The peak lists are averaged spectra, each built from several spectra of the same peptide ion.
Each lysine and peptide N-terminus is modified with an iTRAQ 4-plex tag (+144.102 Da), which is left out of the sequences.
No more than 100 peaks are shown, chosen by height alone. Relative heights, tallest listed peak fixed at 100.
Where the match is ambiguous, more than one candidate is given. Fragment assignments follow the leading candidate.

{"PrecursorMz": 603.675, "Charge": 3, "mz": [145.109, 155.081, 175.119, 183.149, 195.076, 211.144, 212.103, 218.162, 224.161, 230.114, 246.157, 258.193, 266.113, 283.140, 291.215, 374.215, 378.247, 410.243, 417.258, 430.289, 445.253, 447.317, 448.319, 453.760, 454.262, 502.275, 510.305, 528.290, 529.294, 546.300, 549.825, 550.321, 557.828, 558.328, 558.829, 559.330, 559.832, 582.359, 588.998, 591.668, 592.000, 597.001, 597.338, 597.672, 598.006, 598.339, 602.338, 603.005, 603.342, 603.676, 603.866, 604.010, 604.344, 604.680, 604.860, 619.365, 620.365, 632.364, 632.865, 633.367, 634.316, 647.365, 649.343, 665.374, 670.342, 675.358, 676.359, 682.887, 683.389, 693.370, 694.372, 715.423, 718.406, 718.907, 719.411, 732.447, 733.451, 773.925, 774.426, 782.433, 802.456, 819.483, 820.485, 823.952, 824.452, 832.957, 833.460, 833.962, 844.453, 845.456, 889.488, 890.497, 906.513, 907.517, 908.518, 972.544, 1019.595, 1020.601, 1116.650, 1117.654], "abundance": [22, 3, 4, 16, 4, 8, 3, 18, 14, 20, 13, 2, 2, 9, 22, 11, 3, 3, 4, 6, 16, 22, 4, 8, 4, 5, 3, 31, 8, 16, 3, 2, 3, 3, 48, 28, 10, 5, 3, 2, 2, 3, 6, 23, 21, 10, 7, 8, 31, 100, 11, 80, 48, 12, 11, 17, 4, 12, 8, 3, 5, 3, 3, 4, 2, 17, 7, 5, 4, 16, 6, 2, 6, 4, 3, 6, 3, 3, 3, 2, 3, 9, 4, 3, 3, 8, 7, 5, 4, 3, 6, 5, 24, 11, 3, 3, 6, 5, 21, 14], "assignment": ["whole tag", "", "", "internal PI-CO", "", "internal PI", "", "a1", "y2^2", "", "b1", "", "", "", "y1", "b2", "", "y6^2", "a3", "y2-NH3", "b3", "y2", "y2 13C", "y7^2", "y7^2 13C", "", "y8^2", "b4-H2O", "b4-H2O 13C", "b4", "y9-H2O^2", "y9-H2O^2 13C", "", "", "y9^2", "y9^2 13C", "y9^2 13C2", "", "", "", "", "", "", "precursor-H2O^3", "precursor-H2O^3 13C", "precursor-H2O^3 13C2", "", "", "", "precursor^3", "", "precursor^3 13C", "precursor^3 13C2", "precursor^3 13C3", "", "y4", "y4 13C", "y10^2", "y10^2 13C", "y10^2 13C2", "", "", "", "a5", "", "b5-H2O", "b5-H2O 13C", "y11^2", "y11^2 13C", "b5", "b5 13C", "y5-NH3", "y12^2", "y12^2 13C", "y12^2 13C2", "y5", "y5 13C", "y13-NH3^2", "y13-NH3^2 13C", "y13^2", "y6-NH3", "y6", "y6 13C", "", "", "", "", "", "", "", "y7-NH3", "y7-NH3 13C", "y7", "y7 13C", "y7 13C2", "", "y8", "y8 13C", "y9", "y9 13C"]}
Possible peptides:
* TQATFPISSLGDRK: 0.99
PTMs: only the fixed ones
Monoisotopic mass: 1808.0036 Da
Share of listed intensity explained: 81%
Backbone bonds with an ion: 12 of 13
Order taken from the database: G11-D12

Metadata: The sample comes from Plasmodium falciparum. Fragmentation = HCD.